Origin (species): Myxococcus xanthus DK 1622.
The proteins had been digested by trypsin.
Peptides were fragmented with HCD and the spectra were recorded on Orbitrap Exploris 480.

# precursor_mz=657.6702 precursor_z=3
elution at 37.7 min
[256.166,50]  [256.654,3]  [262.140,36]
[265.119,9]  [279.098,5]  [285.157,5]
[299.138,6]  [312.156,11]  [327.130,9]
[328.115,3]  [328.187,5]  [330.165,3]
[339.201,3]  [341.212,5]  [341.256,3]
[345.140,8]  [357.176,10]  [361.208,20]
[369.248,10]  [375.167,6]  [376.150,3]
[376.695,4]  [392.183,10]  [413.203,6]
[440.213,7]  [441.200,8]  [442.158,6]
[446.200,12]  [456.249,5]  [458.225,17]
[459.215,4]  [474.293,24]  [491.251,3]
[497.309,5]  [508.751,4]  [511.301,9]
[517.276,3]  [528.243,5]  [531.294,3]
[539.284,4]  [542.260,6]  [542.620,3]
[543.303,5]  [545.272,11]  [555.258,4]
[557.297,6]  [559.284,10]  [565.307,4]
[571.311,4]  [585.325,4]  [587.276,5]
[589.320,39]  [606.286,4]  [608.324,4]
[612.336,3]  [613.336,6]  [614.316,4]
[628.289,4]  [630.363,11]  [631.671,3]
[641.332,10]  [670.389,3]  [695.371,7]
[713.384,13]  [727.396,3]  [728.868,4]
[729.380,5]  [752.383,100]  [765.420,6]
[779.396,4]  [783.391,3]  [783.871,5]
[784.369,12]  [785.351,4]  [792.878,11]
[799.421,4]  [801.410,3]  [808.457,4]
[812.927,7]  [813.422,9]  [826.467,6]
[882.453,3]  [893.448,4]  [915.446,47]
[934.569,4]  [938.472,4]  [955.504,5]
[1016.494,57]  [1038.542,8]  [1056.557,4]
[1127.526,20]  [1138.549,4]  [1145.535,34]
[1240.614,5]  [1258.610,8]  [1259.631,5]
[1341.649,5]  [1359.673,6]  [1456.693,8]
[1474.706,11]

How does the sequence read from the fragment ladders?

Charge 3+ and m/z 657.6702 put the neutral mass of the precursor at 1969.989 Da.

Reading from the C-terminal end, the y series starts at water plus a proton (19.018):
y2 262.140: +243.122 = a gap consistent with D + K, or R + S
y3 361.208: +99.068 = V
y4 474.293: +113.085 = L/I
y5 589.320: +115.027 = D
y6 752.383: +163.063 = Y
y7 915.446: +163.063 = Y
y8 1016.494: +101.048 = T
y9 1145.535: +129.041 = E
y10 1258.610: +113.075 = L/I
y11 1359.673: +101.063 = T
y12 1474.706: +115.033 = D
Whole peptide (MH+) minus the last y ion: 496.29 = a gap, not read here

b ladder (N-terminus first), start = proton (1.007):
b? 256.166: +255.159 = a gap consistent with R + V
b? 369.248: +113.082 = L/I
b? 497.309: +128.061 = Q
b? 612.336: +115.027 = D
b? 713.384: +101.048 = T
b? 826.467: +113.083 = L/I
b? 955.504: +129.037 = E
b? 1056.557: +101.053 = T

The steps fix <gap 255.159>LQDTLETYYDLV<gap 243.122>, where a mass stands for residues that they leave open. L stands for leucine or isoleucine, which have the same mass.

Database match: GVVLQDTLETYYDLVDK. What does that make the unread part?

- GVV: calculated 255.158, observed 255.159
- DK: calculated 243.122, observed 243.122
Total: 1969.988 Da calculated, 1969.989 Da from the precursor.

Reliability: very strong, 99%
Annotated peaks: b3 at 256.166 | y2 at 262.140 | int. TY at 265.119 | int. YD at 279.098 | int. DTL-H2O at 312.156 | int. QDT-H2O at 327.130 | int. DLV at 328.187 | int. DTL at 330.165 | a4 at 341.256 | int. QDT at 345.140 | int. LQD at 357.176 | y3 at 361.208 | b4 at 369.248 | y6^2+ at 376.695 | int. YDL at 392.183 | int. YYD at 442.158 | int. VLQD at 456.249 | y7^2+ at 458.225 | y4 at 474.293 | int. YDLV at 491.251 | b5 at 497.309 | y8^2+ at 508.751 | y5-H2O at 571.311 | y5 at 589.320 | b6 at 612.336 | b7-H2O at 695.371 | b7 at 713.384 | y6 at 752.383 | y13-H2O^2+ at 792.878 | b8-H2O at 808.457 | b8 at 826.467 | y7 at 915.446 | b9 at 955.504 | y8 at 1016.494 | b10-H2O at 1038.542 | b10 at 1056.557 | y9-H2O at 1127.526 | y9 at 1145.535 | y10-H2O at 1240.614 | y10 at 1258.610 | y11-H2O at 1341.649 | y11 at 1359.673 | y12-H2O at 1456.693 | y12 at 1474.706